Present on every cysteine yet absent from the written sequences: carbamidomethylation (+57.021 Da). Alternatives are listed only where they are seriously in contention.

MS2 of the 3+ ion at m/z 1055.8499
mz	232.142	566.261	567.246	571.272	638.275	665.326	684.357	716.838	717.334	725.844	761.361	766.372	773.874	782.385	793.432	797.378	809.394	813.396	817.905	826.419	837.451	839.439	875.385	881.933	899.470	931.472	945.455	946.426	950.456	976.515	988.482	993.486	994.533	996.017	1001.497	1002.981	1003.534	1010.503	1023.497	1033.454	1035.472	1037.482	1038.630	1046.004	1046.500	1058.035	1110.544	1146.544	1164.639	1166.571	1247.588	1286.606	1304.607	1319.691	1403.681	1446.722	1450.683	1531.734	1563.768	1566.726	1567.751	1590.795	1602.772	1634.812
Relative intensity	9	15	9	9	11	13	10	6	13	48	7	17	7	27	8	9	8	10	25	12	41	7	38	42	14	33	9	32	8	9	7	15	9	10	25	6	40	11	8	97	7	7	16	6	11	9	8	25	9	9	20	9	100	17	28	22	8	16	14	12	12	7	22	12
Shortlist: unidentified
Precursor neutral mass: 3164.528 Da

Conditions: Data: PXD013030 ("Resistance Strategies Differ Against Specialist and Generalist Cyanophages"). Experimental condition: organism: Synechococcus; treatment: cyanophage infection. Proteins were proteolysed with trypsin. Fragmentation by HCD; spectra measured on Q Exactive.